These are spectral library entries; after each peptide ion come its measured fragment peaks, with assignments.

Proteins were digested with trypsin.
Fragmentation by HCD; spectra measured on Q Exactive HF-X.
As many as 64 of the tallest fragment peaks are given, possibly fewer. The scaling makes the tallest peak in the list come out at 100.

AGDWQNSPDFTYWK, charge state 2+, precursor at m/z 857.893
101.073 <6%> (a2), 120.083 <9%> (F immonium), 129.068 <5%> (b2), 129.104 <13%> (y1-18), 130.067 <7%>, 130.088 <9%> (y1-17), 132.083 <4%>, 136.078 <18%> (Y immonium),
143.120 <4%>, 147.115 <19%> (y1), 159.094 <100%> (W immonium), 170.063 <9%>, 187.089 <5%>, 204.116 <5%>, 213.089 <4%> (internal-PD), 242.190 <4%>,
243.112 <4%> (internal-QN), 244.096 <23%> (b3), 274.123 <12%> (internal-DW-28), 284.106 <4%>, 298.123 <9%>, 302.118 <11%> (internal-DW), 315.149 <18%> (internal-WQ), 333.197 <37%> (y2),
341.127 <5%>, 350.152 <4%> (internal-YW), 360.159 <4%> (internal-PDF), 365.185 <4%>, 402.184 <40%> (a4), 402.251 <7%>, 412.165 <7%> (b4-18), 429.191 <6%> (internal-WQN),
430.178 <26%> (b4), 443.200 <4%>, 447.204 <8%>, 496.262 <23%> (y3), 517.283 <5%>, 530.237 <5%>, 540.231 <4%> (b5-18), 541.212 <6%> (b5-17),
558.239 <15%> (b5), 568.133 <6%>, 597.312 <18%> (y4), 606.264 <4%>, 624.277 <5%> (internal-PDFTY), 634.302 <6%> (y10-18^2+), 655.254 <7%> (b6-17), 672.281 <7%> (b6),
711.303 <4%>, 729.363 <29%>, 742.290 <7%> (b7-17), 744.382 <17%> (y5), 759.315 <6%> (b7), 810.359 <4%> (internal-PDFTYW), 828.432 <12%>, 927.504 <10%>,
956.465 <64%> (y7), 1043.498 <38%> (y8), 1139.534 <5%> (y9-18), 1140.517 <12%> (y9-17), 1157.542 <55%> (y9), 1267.607 <5%>, 1268.579 <23%> (y10-17), 1285.598 <14%> (y10)
Match probability: 99%